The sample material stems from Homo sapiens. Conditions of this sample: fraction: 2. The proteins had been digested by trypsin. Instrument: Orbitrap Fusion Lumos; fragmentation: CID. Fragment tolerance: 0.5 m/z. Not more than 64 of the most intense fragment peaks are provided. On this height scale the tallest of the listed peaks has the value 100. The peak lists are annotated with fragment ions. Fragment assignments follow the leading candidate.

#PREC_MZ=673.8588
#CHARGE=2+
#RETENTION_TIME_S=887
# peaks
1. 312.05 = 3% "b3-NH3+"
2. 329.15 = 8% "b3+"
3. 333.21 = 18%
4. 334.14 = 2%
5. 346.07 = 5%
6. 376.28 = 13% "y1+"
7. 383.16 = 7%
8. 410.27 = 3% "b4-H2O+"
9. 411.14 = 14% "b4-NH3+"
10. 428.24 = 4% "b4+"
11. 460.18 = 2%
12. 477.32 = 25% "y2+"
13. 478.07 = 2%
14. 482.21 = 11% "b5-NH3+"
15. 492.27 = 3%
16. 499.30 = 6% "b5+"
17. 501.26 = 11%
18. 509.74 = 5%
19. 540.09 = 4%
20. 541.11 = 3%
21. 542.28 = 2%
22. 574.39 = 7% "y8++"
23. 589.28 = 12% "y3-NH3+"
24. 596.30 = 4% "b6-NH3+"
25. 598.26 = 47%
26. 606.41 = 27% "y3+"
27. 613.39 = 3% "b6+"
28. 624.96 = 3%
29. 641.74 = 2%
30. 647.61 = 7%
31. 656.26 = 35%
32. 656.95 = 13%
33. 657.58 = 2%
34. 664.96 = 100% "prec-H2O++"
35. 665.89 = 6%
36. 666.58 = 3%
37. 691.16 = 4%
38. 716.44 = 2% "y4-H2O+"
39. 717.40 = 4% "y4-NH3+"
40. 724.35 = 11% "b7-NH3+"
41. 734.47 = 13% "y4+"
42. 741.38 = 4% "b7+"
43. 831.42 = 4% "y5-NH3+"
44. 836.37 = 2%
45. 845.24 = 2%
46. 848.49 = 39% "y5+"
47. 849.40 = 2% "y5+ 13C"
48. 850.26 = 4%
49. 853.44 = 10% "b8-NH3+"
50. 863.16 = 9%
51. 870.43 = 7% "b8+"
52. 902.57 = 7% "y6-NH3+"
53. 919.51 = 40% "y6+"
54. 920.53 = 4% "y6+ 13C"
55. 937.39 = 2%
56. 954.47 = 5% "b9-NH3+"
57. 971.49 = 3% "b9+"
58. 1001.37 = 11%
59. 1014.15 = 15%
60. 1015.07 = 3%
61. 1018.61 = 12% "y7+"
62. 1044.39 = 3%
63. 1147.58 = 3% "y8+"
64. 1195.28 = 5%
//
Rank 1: QAEVANQETK(+229.16)
Est. probability: 0.99
PTMs: a TMT 6/10/11-plex tag on K10
Molecular formula: C53[13C]4H96N15[15N]O21
Calculated monoisotopic mass: 1345.7040 Da
Intensity explained: 63%
Cleavages seen: 8 of 9
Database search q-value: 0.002
Precursor neutral mass: 1345.703 Da
Order not shown by the fragments: Q1-A2